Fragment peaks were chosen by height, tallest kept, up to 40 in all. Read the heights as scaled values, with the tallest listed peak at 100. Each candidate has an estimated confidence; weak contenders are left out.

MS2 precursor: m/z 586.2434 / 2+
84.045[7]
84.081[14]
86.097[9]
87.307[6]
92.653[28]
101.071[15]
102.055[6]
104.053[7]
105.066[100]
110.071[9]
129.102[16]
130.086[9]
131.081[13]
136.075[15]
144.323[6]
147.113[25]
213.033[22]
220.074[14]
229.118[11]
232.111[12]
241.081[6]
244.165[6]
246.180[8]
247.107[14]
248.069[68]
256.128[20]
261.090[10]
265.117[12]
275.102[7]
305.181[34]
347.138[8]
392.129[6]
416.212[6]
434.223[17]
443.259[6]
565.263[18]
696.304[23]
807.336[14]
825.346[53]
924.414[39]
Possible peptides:
1. SC[+57.0215]VEMMEGTK (99%)
Mods: carbamidomethylation on C2
Intensity explained: 56%
Backbone bonds with an ion: 7 of 9
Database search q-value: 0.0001
Order taken from the database: S1-C2, G8-T9
Fragment ions: y1 (147.113) | y3 (305.181) | y4 (434.223) | y5 (565.263) | y6 (696.304) | y7 (825.346) | y8 (924.414) | b2 (248.069) | b3 (347.138) | y1-H2O (129.102) | y1-NH3 (130.086) | y4-H2O (416.212) | y7-H2O (807.336) | a2 (220.074) | int. VE (229.118) | int. EM (261.090) | int. EMM (392.129) | imm(E-H2O) (84.045) | imm(K-NH3) (84.081) | imm(E) (102.055) | imm(M) (104.053)

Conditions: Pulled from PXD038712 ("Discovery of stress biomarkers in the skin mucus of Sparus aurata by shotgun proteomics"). The material is from Sparus aurata. Sample details: material: skin mucus; treatment: hypoxia. Peptides were produced with trypsin as the protease. Which instrument? Q Exactive.